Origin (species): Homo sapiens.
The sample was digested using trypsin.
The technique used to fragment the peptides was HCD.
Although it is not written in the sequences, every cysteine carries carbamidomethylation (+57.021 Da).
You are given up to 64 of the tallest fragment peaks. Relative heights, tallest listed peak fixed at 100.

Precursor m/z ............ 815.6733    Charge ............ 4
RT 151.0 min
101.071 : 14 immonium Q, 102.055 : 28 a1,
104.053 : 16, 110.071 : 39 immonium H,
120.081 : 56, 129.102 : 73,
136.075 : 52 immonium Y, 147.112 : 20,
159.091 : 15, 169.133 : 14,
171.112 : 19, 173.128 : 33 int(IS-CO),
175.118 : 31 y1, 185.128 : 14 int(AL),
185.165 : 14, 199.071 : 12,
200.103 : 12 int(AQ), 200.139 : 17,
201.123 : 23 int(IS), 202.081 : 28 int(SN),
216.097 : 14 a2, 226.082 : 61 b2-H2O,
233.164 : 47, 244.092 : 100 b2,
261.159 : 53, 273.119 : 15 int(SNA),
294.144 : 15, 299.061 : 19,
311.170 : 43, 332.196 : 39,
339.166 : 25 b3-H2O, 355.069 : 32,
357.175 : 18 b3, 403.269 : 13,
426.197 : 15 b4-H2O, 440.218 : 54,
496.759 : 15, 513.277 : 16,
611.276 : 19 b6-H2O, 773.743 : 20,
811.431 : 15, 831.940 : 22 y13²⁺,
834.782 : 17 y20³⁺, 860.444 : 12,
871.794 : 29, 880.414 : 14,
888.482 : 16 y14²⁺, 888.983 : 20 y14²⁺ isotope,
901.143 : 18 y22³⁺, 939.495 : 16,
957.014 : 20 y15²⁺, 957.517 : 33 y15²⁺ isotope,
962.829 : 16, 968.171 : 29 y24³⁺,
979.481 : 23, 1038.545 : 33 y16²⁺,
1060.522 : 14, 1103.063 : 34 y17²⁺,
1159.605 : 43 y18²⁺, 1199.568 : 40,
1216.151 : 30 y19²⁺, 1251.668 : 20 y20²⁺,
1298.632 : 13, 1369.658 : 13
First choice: ENISNAQALLEYHLSYLQEVEQLRLER isolated at M+1 (confidence 0.80); or ENISNAQ[+0.9840]ALLEYHLSYLQEVEQLRLER (confidence 0.05)
Protein match: RNA-binding protein FXR2 (FXR2, P51116)
Location: 352-378
Protein's organism: Homo sapiens